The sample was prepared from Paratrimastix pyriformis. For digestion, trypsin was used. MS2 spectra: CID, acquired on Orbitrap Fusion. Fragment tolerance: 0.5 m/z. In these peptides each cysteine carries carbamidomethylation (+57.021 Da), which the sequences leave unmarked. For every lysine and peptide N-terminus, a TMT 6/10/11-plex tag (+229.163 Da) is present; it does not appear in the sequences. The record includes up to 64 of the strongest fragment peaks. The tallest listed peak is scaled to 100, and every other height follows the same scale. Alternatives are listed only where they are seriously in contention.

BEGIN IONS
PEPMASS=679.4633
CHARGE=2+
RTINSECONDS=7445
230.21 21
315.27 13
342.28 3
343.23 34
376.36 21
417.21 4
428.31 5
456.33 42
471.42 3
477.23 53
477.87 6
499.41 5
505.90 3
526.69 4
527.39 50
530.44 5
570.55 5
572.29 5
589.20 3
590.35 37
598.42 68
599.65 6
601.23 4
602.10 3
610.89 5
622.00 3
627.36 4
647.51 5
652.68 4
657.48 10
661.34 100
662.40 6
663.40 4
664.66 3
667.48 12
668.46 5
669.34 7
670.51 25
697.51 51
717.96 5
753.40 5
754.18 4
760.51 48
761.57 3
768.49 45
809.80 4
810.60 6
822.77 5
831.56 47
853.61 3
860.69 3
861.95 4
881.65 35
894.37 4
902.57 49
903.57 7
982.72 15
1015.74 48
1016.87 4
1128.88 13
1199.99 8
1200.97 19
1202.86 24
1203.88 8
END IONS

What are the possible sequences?
IVNIVLTK
Probability: 90%

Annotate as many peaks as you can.
a1 (315.27); b1 (343.23); y1 (376.36); y2 (477.23); y3 (590.35); b4 (669.34); p-H2O^2 (670.51); b5 (768.49); a6 (853.61); b6 (881.65); b7 (982.72); y7 (1015.74); y7 13C (1016.87)

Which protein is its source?
Cullin-associated NEDD8-dissociated protein 1 (PAPYR_1660, A0ABQ8UUC3), residues 53 to 60.